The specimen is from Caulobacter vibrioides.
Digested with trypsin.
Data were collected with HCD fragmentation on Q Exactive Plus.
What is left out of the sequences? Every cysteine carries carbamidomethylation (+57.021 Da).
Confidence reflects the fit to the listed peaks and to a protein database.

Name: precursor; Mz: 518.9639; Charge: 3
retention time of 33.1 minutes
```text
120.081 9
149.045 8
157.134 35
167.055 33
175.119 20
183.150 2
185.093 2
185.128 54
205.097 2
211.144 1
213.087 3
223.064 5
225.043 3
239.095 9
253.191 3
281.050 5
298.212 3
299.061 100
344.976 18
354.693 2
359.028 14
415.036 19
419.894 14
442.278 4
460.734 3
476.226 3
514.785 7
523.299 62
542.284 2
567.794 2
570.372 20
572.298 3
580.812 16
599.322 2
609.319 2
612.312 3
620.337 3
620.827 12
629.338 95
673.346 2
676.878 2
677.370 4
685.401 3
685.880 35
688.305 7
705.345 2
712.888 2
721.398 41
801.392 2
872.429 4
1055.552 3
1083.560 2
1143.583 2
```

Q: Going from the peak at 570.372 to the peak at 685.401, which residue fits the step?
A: The two peaks differ by 115.029; this matches aspartate (D), residue mass 115.027.

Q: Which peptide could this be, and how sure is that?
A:
* IALPDGFRDKGPIR 99%

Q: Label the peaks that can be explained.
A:
- 120.081: imm. F
- 157.134: a2
- 175.119: y1
- 183.150: internal-LP-CO
- 185.093: internal-PD-CO
- 185.128: b2
- 205.097: internal-GF
- 211.144: internal-LP
- 213.087: internal-PD
- 298.212: b3
- 419.894: y11+++
- 442.278: y4
- 476.226: internal-DGFR
- 514.785: y9-NH3++
- 523.299: y9++
- 570.372: y5
- 572.298: y10-NH3++
- 580.812: y10++
- 620.337: y11-H2O++
- 620.827: y11-NH3++
- 629.338: y11++
- 676.878: y12-H2O++
- 677.370: y12-NH3++
- 685.401: y6
- 685.880: y12++
- 688.305: internal-PDGFRD
- 712.888: y13-NH3++
- 721.398: y13++
- 1143.583: y10-NH3